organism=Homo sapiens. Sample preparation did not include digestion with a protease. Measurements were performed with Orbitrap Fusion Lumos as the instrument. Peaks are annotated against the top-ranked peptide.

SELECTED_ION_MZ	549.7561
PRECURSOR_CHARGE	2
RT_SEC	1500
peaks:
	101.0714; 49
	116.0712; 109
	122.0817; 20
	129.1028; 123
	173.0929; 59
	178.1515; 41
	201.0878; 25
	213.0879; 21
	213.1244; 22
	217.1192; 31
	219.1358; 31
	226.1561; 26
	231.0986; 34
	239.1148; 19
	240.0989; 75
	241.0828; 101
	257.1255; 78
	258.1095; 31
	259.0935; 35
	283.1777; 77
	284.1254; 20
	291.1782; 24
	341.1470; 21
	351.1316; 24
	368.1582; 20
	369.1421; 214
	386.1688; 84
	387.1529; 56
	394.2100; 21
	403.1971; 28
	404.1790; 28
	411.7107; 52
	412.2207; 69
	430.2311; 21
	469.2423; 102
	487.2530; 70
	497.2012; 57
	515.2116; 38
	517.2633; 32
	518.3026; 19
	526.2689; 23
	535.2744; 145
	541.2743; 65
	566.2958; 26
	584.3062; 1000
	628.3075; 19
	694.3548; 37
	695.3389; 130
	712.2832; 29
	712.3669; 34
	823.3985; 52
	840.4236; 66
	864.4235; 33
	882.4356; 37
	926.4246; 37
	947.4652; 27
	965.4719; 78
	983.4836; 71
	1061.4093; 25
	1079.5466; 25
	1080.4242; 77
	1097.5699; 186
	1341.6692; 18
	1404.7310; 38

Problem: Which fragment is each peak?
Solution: 116.0712 is y1+ +P, 173.0929 is y2+ +G, 430.2311 is y4+ +KE, 487.2530 is y5+ +G, 584.3062 is y6+ +P, 712.3669 is y7+ +Q, 840.4236 is y8+ +Q, 259.0935 is b2+ +EE, 387.1529 is b3+ +Q, 515.2116 is b4+ +Q, 926.4246 is b8+, 284.1254 is y3-H2O+, 412.2207 is y4-H2O+, 469.2423 is y5-H2O+, 566.2958 is y6-H2O+, 694.3548 is y7-H2O+, 695.3389 is y7-NH3+, 823.3985 is y8-NH3+, 411.7107 is y8-H2O++, 241.0828 is b2-H2O+, 369.1421 is b3-H2O+, 497.2012 is b4-H2O+, 231.0986 is a2+, 240.0989 is int. EQ-H2O, 257.1255 is int. QQ, 258.1095 is int. EQ, 283.1777 is int. PGK, 368.1582 is int. EQQ-H2O, 386.1688 is int. EQQ, 101.0714 is imm(Q)

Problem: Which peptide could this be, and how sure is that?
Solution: EEQQPGKEGP, 99%

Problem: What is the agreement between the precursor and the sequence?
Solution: The deviation from the calculated m/z of 549.7567 is -1.2 ppm.

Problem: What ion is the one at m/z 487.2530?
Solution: m/z 487.2530 is identified as y5+, representing the last 5 residues (GKEGP), charge 1+.